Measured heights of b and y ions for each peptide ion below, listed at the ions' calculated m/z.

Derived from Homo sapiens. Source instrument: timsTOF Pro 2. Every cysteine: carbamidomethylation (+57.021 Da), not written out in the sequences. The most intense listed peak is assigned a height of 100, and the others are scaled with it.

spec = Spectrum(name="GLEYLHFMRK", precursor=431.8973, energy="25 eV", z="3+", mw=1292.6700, mz=[416.237, 434.254, 497.768, 562.289, 581.323, 718.382, 831.466, 994.529], rel_int=[53, 25, 45, 100, 25, 26, 15, 24], ann=["y6++", "y3", "y7++", "y8++", "y4", "y5", "y6", "y7"])

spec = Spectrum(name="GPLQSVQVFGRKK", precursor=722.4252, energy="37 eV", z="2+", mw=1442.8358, mz=[268.166, 275.208, 396.224, 431.309, 483.256, 488.330, 582.325, 635.399, 710.383, 734.467, 862.526, 961.594, 1048.626, 1169.643, 1176.685, 1289.769, 1297.738], rel_int=[55, 45, 87, 68, 100, 45, 95, 51, 72, 48, 83, 76, 55, 34, 73, 41, 43], ann=["b3", "y2", "b4", "y3", "b5", "y4", "b6", "y5", "b7", "y6", "y7", "y8", "y9", "b11", "y10", "y11", "b12"])

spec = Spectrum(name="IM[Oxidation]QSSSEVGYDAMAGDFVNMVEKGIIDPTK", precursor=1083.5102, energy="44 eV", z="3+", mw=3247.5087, mz=[345.213, 476.217, 563.249, 573.324, 650.281, 722.397, 779.324, 795.932, 871.525, 878.392, 1018.513, 1076.027, 1098.477, 1157.558, 1186.069, 1235.603, 1343.641, 1344.719, 1387.157, 1430.673, 1494.702, 1551.709, 1590.856], rel_int=[58, 48, 34, 28, 72, 80, 37, 15, 31, 42, 5, 82, 33, 33, 60, 48, 24, 37, 38, 100, 37, 5, 5], ann=["y3", "b4", "b5", "y5", "b6", "y13++", "b7", "y14++", "y8", "b8", "y19++", "y20++", "b10", "y21++", "y22++", "y23++", "y25++", "y12", "y26++", "y27++", "y28++", "b29++", "y14"])

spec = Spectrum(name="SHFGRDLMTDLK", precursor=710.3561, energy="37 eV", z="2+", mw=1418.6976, mz=[225.098, 260.197, 372.167, 375.224, 476.271, 585.289, 607.312, 700.316, 720.396, 813.400, 944.441, 1045.488, 1048.546, 1160.515, 1195.614, 1273.599], rel_int=[25, 85, 36, 94, 49, 22, 55, 53, 69, 50, 61, 49, 42, 100, 48, 65], ann=["b2", "y2", "b3", "y3", "y4", "b5", "y5", "b6", "y6", "b7", "b8", "b9", "y9", "b10", "y10", "b11"])

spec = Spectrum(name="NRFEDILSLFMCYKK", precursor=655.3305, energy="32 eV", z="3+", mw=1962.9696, mz=[331.648, 388.190, 438.271, 438.709, 444.732, 488.248, 495.251, 538.767, 547.262, 595.309, 598.302, 618.325, 651.851, 662.289, 729.342, 775.373, 876.411, 888.457, 975.489, 989.495, 1076.527, 1088.573, 1189.611, 1235.642], rel_int=[63, 61, 29, 47, 61, 34, 37, 84, 24, 54, 33, 35, 40, 34, 42, 100, 65, 32, 33, 25, 31, 19, 35, 20], ann=["b5++", "b6++", "y3", "y6++", "b7++", "b8++", "y7++", "y8++", "b4", "y9++", "y4", "b10++", "y10++", "b5", "y5", "b6", "y6", "b7", "b8", "y7", "y8", "b9", "y9", "b10"])

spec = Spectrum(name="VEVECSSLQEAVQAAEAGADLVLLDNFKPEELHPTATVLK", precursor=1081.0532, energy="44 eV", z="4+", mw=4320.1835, mz=[328.187, 457.229, 617.260, 667.869, 704.292, 729.451, 791.324, 866.509, 904.408, 919.986, 976.528, 1032.467, 1033.070, 1082.604, 1108.636, 1139.146, 1161.509, 1196.660, 1232.178, 1232.546, 1260.689, 1296.208, 1331.615, 1334.731, 1360.729, 1396.247, 1431.766, 1459.673, 1495.795, 1530.710, 1545.329], rel_int=[28, 55, 65, 64, 85, 32, 14, 57, 5, 54, 91, 58, 41, 51, 100, 50, 39, 90, 51, 11, 92, 82, 6, 18, 34, 37, 48, 21, 5, 13, 55], ann=["b3", "b4", "b5", "y12++", "b6", "y7", "b7", "y8", "b8", "y16++", "y17++", "b9", "y18++", "y19++", "y10", "y20++", "b10", "y21++", "y22++", "b11", "y23++", "y24++", "b12", "y12", "y25++", "y26++", "y27++", "b13", "y28++", "b14", "y29++"])

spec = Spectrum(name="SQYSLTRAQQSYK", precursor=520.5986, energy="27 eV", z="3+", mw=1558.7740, mz=[216.098, 310.176, 379.161, 397.208, 418.717, 491.259, 525.267, 547.801, 591.317, 653.325, 672.849, 724.362, 836.426, 981.511, 1035.522, 1094.595], rel_int=[53, 45, 46, 38, 59, 51, 36, 74, 97, 5, 100, 22, 16, 31, 20, 32], ann=["b2", "y2", "b3", "y3", "b7++", "y8++", "y4", "y9++", "y10++", "y5", "y11++", "y6", "b7", "y8", "b9", "y9"])

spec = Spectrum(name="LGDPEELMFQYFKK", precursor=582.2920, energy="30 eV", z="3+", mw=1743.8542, mz=[422.276, 496.257, 512.235, 585.340, 617.320, 641.278, 681.842, 713.398, 730.368, 754.362, 787.882, 816.392, 860.466, 991.507, 1104.591, 1233.634], rel_int=[39, 54, 22, 21, 17, 49, 40, 5, 100, 36, 30, 49, 24, 33, 19, 19], ann=["y3", "y7++", "b5", "y4", "y9++", "b6", "y10++", "y5", "y11++", "b7", "y12++", "y13++", "y6", "y7", "y8", "y9"])

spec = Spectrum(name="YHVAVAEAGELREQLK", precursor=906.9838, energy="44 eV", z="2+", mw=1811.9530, mz=[400.198, 471.235, 641.341, 841.420, 972.547, 1140.568, 1413.770, 1512.838], rel_int=[100, 62, 67, 32, 46, 62, 26, 26], ann=["b3", "b4", "b6", "b8", "y8", "b11", "y13", "y14"])

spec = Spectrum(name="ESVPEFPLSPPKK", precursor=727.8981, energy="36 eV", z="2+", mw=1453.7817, mz=[316.150, 372.261, 413.203, 469.313, 542.246, 556.345, 689.314, 766.482, 786.367, 913.551, 1042.593, 1139.646, 1238.714], rel_int=[40, 63, 36, 54, 36, 38, 33, 49, 35, 45, 54, 100, 34], ann=["b3", "y3", "b4", "y4", "b5", "y5", "b6", "y7", "b7", "y8", "y9", "y10", "y11"])

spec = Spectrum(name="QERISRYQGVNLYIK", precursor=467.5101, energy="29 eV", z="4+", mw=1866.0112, mz=[260.197, 423.260, 467.249, 527.294, 531.278, 536.344, 559.789, 609.323, 650.387, 666.344, 749.456, 934.536], rel_int=[78, 67, 78, 69, 9, 26, 94, 100, 39, 66, 48, 17], ann=["y2", "y3", "b7++", "b4", "b8++", "y4", "b9++", "b10++", "y5", "b11++", "y6", "y8"])

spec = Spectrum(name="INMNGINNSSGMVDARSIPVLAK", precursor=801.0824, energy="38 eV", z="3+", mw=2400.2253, mz=[643.323, 727.471, 765.919, 879.962, 954.609, 965.015, 1022.036, 1069.636, 1087.556, 1128.067, 1144.578], rel_int=[58, 19, 60, 100, 50, 77, 47, 30, 62, 47, 49], ann=["b6", "y7", "y15++", "y17++", "y9", "y19++", "y20++", "y10", "y21++", "b22++", "y22++"])